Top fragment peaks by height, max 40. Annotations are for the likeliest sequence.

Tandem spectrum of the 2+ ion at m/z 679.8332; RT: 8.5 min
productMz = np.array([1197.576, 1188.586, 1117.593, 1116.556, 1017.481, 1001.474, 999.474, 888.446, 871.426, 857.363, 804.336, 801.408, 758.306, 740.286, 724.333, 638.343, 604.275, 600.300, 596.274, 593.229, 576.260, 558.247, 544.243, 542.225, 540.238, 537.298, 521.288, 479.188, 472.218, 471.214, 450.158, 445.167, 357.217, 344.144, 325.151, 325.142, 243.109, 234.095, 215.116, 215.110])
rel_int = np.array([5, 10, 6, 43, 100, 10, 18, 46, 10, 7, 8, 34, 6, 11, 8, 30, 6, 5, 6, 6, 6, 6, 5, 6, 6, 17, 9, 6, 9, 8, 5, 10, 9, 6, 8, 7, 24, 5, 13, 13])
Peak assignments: 1017.481 is y(8), 888.446 is y(7), 1116.556 is y(9), 801.408 is y(6), 638.343 is y(5), 243.109 is b(2), 999.474 is y(8)-H2O, 537.298 is y(4), 215.116 is a(2), 871.426 is y(7)-NH3, 357.217 is y(3)-NH3, 325.151 is b(3)-NH3, 471.214 is b(4), 804.336 is b(7)-H2O, 540.238 is b(5)-H2O, 558.247 is b(5)
Sequence: [+57.0215]-NAVESYTYNIK 70%
Observed mass: 1357.652 Da

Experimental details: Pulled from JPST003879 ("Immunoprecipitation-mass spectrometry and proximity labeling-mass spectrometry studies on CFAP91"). Species: Mus musculus. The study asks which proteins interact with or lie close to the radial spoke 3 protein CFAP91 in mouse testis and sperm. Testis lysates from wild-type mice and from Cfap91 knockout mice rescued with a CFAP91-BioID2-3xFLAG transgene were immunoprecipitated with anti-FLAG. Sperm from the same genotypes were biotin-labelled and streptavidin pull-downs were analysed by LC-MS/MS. The sample: method: nanoLC-MS/MS, timsTOF Pro. The proteins had been digested by trypsin.